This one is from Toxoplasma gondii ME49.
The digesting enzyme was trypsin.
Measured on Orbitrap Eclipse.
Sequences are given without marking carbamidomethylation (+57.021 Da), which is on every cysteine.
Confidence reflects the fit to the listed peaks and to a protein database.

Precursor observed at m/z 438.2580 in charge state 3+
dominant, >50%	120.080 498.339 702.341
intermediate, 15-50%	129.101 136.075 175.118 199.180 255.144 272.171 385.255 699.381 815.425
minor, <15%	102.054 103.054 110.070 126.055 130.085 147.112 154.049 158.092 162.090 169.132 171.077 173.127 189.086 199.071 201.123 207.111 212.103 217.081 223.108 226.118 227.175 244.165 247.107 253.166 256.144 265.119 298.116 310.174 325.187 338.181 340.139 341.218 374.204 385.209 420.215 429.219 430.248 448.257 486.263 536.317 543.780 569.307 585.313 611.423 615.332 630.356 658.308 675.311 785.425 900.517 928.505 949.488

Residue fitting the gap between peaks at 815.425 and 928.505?
Delta = 113.080; match: leucine or isoleucine (L/I) (residue mass 113.084).

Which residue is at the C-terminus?
R = arginine.

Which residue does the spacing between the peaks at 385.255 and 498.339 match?
The gap comes to 113.084. The residue that fits is leucine or isoleucine (L/I), residue mass 113.084.

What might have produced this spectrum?
1. LRESTDLLIPR (high, 99%)

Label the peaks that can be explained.
m/z 702.341: b6
m/z 498.339: y4
m/z 272.171: y2
m/z 385.255: y3
m/z 175.118: y1
m/z 815.425: b7
m/z 199.180: internal LL-CO
m/z 255.144: y2-NH3
m/z 189.086: internal ST
m/z 217.081: internal ES
m/z 611.423: y5
m/z 227.175: internal LL
m/z 928.505: b8
m/z 253.166: b2-NH3
m/z 900.517: a8
m/z 486.263: b4
m/z 158.092: y1-NH3
m/z 171.077: internal ST-H2O
m/z 569.307: b5-H2O
m/z 199.071: internal ES-H2O
m/z 102.054: imm. E

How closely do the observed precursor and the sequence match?
The deviation from the calculated m/z of 438.2576 is +0.9 ppm.

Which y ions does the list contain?
y1, y2, y3, y4 and y5.

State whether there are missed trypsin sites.
Yes; the enzyme missed 1, after R2.

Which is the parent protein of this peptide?
Histone H3 centromeric CENH3 (TGME49_225410, S8EXE0), residues 130 to 140 (not unique: other genes encoding it, 1).